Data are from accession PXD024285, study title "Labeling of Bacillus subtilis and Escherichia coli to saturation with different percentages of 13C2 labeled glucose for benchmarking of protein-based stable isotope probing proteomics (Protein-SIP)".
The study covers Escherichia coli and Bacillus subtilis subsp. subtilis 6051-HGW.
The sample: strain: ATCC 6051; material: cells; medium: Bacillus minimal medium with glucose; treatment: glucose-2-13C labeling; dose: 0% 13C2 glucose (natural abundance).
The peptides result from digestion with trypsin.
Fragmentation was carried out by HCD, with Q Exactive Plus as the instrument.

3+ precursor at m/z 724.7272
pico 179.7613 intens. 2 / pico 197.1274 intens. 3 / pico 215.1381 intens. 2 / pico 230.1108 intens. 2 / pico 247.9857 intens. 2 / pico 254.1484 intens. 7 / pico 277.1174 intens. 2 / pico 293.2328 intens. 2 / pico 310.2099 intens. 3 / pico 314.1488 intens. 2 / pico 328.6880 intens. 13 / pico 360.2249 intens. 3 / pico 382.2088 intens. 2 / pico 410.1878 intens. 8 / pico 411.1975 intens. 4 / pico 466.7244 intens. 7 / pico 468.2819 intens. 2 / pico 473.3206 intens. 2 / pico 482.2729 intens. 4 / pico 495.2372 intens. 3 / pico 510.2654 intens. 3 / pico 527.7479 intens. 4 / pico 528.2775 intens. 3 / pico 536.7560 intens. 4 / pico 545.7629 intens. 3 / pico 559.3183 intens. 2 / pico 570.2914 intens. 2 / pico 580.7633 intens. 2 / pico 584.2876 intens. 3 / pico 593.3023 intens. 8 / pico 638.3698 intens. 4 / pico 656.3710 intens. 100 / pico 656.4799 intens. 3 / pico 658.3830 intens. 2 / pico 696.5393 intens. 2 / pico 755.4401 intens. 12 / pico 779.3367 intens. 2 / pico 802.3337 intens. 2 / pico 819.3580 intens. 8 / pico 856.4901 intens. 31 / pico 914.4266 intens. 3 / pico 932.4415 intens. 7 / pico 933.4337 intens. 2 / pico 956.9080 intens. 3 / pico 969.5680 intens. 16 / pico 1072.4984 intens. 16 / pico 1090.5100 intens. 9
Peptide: QTFEQQGIGTLLTVPGAAGGVK 90%
Modifications: none; Calculated monoisotopic mass: 2171.1586 Da; Precursor error: +0.5 ppm; Explained intensity: 73%; Cleavages seen: 10 of 21; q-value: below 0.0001; Precursor neutral mass: 2171.160 Da; Stretches of unproven order: Q1-T2, F3-G7, G9-T10, G16-A18, G19-K22
Matched peaks: 197.13 [int(VP)], 215.14 [int(TL)], 230.11 [b2], 254.15 [int(VPG)], 277.12 [int(FE)], 328.69 [y8++], 360.22 [y4], 411.20 [int(PGAAGG)], 559.32 [y7], 656.37 [y8], 755.44 [y9], 802.33 [b7-NH3], 819.36 [b7], 856.49 [y10], 914.43 [b8-H2O], 932.44 [b8], 969.57 [y11], 1072.50 [b10-H2O], 1090.51 [b10]